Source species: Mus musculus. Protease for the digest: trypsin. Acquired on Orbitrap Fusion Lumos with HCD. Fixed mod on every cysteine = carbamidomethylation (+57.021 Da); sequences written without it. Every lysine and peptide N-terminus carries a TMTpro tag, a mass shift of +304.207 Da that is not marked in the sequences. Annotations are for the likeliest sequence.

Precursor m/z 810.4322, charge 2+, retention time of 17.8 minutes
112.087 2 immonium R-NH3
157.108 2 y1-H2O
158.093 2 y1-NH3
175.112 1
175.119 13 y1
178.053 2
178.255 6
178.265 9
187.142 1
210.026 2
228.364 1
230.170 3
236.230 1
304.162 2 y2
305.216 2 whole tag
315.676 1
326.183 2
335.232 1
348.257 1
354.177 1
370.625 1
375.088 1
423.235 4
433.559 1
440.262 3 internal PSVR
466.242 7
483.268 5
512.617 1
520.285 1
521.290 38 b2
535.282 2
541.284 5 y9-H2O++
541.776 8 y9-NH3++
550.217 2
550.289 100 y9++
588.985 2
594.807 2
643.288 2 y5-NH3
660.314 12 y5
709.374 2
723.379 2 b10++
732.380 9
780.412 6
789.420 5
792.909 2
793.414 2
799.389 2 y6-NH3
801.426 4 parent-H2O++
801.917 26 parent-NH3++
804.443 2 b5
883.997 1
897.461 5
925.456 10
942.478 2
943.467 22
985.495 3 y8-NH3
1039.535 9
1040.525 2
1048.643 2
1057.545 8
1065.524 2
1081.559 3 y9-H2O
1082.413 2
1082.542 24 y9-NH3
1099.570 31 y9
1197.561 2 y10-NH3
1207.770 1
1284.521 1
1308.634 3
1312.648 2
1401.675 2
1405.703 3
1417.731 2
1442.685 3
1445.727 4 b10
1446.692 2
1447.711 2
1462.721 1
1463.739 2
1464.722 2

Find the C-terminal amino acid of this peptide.
Arginine (R).

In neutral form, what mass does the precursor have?
The expression (m/z − 1.00728) × 2 evaluates to 1618.850 Da.

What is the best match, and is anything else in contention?
1. TDPSVRPMQER, 95%

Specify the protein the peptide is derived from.
OCIA domain-containing protein 1 (Ociad1, Q9CRD0), residues 220 to 230.

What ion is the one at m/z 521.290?
The peak at m/z 521.290 comes from b2, that is, the first 2 residues (TD), charge 1+.

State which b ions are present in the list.
b2, b5 and b10.